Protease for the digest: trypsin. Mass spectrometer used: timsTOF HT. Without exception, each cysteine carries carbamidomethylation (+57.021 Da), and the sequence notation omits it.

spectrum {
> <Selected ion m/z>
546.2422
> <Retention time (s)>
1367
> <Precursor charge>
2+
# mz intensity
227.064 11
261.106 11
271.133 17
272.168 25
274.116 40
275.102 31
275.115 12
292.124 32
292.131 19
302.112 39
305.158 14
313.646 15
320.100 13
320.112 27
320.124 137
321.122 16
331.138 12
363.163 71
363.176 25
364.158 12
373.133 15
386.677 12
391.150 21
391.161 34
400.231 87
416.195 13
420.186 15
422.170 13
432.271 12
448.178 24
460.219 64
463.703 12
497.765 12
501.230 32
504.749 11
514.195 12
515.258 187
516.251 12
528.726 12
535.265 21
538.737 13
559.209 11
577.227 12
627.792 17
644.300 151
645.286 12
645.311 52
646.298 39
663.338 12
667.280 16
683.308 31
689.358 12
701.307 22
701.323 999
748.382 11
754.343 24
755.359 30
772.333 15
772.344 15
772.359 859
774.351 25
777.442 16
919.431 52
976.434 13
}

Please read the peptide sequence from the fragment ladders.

The precursor ion (m/z 546.2422, charge 2+) has a neutral mass of 1090.470 Da.

y series read C-terminus first; origin at water plus a proton (19.018):
y2 272.168: +253.150 = possibly P + R
y3 400.231: +128.063 = Q
y4 515.258: +115.027 = D
y5 644.300: +129.042 = E
y6 701.323: +57.023 = G
y7 772.359: +71.036 = A
y8 919.431: +147.072 = F
Last y -> MH+ (whole peptide): 172.05 = possibly D + G

The b ladder begins at 1.007 (a proton) and is read from the N-terminus:
b 320.124: +319.117 = an unassigned stretch
b 391.161: +71.037 = A
b 448.178: +57.017 = G
b 577.227: +129.049 = E

Reading, N- to C-terminus: [172.05 Da]FAGEDQ[253.150 Da] (unresolved stretches are given as masses).

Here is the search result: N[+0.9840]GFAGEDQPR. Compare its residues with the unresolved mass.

172.05: N[+0.9840]G, 172.048 by calculation
253.150: PR, 253.154 by calculation
The whole peptide comes to 1090.468 Da, against 1090.470 measured.

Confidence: very strong, 99%
Ions assigned: [(272.168, "y2+"), (292.131, "a3+"), (302.112, "b3-H2O+"), (313.646, "y5-H2O++"), (320.124, "b3+"), (373.133, "EDQ internal"), (391.161, "b4+"), (400.231, "y3+"), (420.186, "a5+"), (448.178, "b5+"), (460.219, "y8++"), (515.258, "y4+"), (559.209, "b6-H2O+"), (577.227, "b6+"), (644.300, "y5+"), (683.308, "y6-H2O+"), (701.323, "y6+"), (754.343, "y7-H2O+"), (772.359, "y7+"), (919.431, "y8+")]